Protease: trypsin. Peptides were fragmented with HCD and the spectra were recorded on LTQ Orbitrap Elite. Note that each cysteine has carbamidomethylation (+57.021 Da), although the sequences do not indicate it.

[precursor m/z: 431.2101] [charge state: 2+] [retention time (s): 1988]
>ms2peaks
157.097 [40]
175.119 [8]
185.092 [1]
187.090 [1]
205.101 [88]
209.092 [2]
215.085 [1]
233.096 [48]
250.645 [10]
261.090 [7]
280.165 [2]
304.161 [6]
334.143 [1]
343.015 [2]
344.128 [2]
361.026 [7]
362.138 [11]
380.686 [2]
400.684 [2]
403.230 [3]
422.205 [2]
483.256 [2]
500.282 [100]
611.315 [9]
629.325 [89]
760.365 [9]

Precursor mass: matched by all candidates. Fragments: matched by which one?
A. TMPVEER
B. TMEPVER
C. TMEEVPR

Best fit: B
Matched b and y ions by option: 6 for A, 10 for B and 8 for C.

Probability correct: 0.99
Peak annotations: 175.119 (y_1), 205.101 (a_2), 215.085 (b_2-H2O), 233.096 (b_2), 250.645 (y_4^2), 261.090 (int ME), 304.161 (y_2), 334.143 (a_3), 344.128 (b_3-H2O), 362.138 (b_3), 380.686 (y_6^2), 403.230 (y_3), 422.205 (precursor-H2O^2), 483.256 (y_4-NH3), 500.282 (y_4), 611.315 (y_5-H2O), 629.325 (y_5), 760.365 (y_6)